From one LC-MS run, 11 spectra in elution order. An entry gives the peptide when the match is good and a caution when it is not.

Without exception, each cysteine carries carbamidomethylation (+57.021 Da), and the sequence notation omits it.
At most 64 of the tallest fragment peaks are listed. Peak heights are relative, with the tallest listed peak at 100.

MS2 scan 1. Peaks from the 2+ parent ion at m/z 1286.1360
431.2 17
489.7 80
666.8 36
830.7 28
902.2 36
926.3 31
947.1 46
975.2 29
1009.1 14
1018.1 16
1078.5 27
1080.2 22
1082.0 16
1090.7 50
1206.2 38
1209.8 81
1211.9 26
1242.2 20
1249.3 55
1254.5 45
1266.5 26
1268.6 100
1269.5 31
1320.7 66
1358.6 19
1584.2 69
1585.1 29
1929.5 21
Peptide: no peptide assigned
Measured neutral mass: 2570.257 Da

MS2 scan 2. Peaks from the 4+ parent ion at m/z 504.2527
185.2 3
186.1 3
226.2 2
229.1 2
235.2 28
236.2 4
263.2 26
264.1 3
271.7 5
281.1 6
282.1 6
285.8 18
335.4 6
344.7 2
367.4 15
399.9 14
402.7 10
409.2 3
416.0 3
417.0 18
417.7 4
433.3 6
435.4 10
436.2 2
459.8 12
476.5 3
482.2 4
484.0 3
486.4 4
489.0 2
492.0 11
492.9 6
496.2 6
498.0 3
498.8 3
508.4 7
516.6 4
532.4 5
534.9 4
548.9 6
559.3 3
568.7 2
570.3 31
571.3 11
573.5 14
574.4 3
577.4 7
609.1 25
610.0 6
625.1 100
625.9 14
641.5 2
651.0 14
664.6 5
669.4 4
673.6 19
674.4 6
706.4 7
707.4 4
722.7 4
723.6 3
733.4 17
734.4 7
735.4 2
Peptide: not identified
Measured neutral mass: 2012.982 Da

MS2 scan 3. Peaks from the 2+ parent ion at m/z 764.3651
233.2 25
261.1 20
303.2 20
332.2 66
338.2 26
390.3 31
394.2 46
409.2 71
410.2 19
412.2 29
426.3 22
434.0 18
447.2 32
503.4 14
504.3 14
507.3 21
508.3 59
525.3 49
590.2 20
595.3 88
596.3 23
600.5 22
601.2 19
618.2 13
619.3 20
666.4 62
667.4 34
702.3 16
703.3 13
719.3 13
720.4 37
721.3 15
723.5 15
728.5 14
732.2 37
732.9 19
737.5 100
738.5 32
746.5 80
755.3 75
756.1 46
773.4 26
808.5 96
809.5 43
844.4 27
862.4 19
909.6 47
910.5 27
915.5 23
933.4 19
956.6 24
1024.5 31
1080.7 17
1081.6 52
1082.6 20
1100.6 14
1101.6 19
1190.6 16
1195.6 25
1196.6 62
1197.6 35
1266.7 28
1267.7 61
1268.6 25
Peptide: no confident match
Measured neutral mass: 1526.716 Da

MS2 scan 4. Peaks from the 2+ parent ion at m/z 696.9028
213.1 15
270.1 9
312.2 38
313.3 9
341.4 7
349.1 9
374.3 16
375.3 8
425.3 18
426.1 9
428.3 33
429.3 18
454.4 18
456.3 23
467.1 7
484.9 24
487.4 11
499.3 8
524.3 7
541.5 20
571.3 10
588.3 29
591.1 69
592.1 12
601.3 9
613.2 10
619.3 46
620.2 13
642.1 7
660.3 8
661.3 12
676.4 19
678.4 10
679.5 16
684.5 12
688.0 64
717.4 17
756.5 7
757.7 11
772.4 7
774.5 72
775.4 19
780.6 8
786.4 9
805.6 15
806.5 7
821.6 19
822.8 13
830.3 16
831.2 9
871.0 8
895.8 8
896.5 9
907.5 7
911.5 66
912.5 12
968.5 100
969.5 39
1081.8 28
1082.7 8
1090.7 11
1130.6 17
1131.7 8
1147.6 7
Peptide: no reliable match
Measured neutral mass: 1391.791 Da

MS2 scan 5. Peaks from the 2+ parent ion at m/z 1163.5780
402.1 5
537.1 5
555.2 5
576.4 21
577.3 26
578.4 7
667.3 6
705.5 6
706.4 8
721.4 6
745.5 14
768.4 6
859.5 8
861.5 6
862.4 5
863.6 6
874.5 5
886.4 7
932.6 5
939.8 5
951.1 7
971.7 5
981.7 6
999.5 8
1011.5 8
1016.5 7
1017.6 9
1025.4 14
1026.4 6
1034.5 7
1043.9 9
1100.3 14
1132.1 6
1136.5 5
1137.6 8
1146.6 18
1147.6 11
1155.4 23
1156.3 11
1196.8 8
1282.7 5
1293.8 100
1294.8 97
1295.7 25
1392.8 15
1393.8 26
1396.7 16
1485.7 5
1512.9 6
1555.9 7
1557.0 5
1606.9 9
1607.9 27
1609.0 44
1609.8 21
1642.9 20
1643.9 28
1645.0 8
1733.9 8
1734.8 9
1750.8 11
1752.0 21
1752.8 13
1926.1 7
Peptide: no confident match
Measured neutral mass: 2325.141 Da

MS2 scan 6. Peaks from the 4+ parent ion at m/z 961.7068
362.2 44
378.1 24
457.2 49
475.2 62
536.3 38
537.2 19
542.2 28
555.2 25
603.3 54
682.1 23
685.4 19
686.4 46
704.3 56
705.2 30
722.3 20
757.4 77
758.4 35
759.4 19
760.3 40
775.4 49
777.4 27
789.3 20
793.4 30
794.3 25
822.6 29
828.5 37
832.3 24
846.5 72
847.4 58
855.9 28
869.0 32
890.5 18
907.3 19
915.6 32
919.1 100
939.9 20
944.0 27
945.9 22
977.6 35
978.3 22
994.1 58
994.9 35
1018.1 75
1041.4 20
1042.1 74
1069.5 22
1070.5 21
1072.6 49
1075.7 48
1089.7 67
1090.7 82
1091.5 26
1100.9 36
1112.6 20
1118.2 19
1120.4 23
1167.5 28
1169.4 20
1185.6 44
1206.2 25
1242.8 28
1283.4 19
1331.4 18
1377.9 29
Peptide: EYSLQTAALLPGMHPWVTSQYEHNGSNASGGGVLDR with an M+1 precursor 90%
PTMs: none | Formula: C167H252N48O55S | Monoisotopic mass: 3841.8118 Da | Explained intensity: 29% | Measured neutral mass: 3842.798 Da (M+1 peak)
Peaks accounted for: 760.3 y8, 1089.7 y12, 994.1 y28+++, 722.3 b6, 793.4 b7, 977.6 b9, 1090.7 b10, 1042.1 b19++, 1377.9 b24++, 603.3 b5-H2O, 775.4 b7-H2O, 846.5 b8-H2O, 1185.6 b34+++ or y13-H2O, 1091.5 b10 13C

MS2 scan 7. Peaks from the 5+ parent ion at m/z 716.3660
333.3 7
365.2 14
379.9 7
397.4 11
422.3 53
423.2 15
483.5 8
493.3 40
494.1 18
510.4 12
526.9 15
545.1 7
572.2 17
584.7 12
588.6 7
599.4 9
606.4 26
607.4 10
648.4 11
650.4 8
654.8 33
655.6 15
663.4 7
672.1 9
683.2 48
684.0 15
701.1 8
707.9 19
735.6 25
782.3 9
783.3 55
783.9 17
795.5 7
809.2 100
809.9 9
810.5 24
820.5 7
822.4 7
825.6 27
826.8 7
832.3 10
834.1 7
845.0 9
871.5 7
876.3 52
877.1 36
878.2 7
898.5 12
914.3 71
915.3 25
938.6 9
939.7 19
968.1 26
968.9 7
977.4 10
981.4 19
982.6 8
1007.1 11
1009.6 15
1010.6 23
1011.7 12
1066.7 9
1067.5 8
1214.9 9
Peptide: HVHATIVGEHGDSEFPLWSIAQISGVPIHEWK with an M+1 precursor 85% or something unlisted 15%
PTMs: none | Formula: C165H242N44O46 | Monoisotopic mass: 3575.7950 Da | Explained intensity: 41% | Measured neutral mass: 3576.794 Da (M+1 peak)
Peaks accounted for: 333.3 y2, 599.4 y4, 483.5 y8++, 526.9 y9++, 683.2 y12++, 783.3 y14++, 876.3 y15++, 981.4 y17++, 654.8 y17+++, 379.9 b7++, 735.6 b14++, 572.2 b16+++, 914.3 b17++, 1007.1 b18++, 809.2 y6 or b15++

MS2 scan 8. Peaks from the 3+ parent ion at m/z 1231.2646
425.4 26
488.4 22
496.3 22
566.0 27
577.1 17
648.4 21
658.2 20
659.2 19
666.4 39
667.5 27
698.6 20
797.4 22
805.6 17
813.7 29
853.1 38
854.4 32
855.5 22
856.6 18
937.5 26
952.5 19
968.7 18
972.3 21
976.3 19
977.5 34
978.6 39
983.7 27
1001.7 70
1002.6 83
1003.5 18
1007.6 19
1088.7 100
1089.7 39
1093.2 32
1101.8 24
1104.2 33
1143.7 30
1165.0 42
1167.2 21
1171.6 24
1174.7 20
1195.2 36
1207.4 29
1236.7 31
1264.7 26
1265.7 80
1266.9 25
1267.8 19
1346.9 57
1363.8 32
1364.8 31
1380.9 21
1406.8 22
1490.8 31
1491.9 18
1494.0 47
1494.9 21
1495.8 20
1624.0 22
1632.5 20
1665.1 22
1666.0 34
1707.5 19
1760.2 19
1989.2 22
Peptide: no peptide assigned
Measured neutral mass: 3690.772 Da

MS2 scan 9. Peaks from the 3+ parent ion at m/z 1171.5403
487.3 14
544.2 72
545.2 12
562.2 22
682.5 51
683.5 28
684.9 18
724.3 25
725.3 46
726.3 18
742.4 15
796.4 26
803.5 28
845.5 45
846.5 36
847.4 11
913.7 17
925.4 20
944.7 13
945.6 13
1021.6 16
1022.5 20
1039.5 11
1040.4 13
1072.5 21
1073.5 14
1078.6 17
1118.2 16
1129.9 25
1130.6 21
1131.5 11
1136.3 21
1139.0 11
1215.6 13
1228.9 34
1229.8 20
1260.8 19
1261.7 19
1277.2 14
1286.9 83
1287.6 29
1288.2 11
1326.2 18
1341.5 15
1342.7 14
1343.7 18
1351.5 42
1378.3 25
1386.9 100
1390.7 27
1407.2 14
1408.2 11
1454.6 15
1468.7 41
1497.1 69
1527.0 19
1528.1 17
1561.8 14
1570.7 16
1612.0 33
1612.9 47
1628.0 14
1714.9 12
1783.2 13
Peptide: QYTEGYAEDWDLDTLWHEMGQVYPVELPK 90%
PTMs: none | Formula: C161H226N36O51S | Monoisotopic mass: 3511.5918 Da | Explained intensity: 36% | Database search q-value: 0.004 | Protein: Protein translocase subunit SecA (secA, U1GM93) | Protein's organism: Cutibacterium granulosum | Measured neutral mass: 3511.599 Da
Peaks accounted for: 682.5 y6, 845.5 y7, 944.7 y8, 1072.5 y9, 1129.9 y10, 1260.8 y11, 1527.0 y13, 913.7 y15++, 1021.6 y17++, 1228.9 y20++, 742.4 b6, 562.2 b5-NH3, 724.3 b6-H2O, 725.3 b6-NH3, 796.4 b7-NH3, 925.4 b8-NH3, 1039.5 b9-H2O, 1040.4 b9-NH3, 1454.6 b12-NH3, 1118.2 b18-H2O++, 1407.2 b23-H2O++, 1215.6 a10, 683.5 y6 13C, 726.3 b6-NH3 13C, 1073.5 y9 13C, 1528.1 y13 13C

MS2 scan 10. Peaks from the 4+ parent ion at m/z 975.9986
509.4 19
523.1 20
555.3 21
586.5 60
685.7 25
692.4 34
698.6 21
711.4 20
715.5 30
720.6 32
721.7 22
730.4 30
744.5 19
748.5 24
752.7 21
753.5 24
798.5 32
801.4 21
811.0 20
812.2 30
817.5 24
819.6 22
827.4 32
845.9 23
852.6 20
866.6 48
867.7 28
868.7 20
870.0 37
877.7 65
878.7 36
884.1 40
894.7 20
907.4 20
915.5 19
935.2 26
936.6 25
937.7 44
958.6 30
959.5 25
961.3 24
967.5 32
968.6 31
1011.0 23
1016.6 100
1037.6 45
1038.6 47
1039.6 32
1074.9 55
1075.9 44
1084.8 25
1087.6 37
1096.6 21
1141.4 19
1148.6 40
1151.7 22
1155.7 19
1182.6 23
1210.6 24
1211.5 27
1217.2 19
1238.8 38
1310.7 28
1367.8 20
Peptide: unknown
Measured neutral mass: 3899.965 Da

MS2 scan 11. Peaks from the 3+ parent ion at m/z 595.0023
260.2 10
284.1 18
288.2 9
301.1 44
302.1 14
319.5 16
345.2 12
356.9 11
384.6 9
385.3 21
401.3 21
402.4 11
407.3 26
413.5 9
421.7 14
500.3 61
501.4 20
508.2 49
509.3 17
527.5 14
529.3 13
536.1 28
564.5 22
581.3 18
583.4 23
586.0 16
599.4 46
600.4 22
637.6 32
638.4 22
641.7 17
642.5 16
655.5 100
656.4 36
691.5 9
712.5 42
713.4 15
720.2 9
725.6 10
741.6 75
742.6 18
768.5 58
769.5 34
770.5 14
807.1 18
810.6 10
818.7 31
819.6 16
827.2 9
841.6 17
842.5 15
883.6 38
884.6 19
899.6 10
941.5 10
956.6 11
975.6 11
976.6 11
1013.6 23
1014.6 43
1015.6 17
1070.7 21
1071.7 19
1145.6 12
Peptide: VADTLVIGGGMLFTFLK with an M+1 precursor 90%
PTMs: none | Formula: C84H136N18O22S | Monoisotopic mass: 1780.9797 Da | Explained intensity: 51% | Measured neutral mass: 1781.985 Da (M+1 peak)
Peaks accounted for: 260.2 y2, 407.3 y3, 655.5 y5, 768.5 y6, 899.6 y7, 956.6 y8, 1013.6 y9, 1070.7 y10, 536.1 y10++, 500.3 b5, 599.4 b6, 712.5 b7, 883.6 b10, 1014.6 b11, 564.5 b12++, 818.7 b16++, 508.2 y4 or b11++, 501.4 b5 13C, 600.4 b6 13C, 656.4 y5 13C, 713.4 b7 13C, 884.6 b10 13C, 1015.6 b11 13C

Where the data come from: Sample organism: Cutibacterium granulosum DSM 20700. Proteolysis: trypsin. MS/MS on Orbitrap Fusion Lumos, fragmentation by CID. Fragment masses are of low resolution, good to about 0.5 m/z.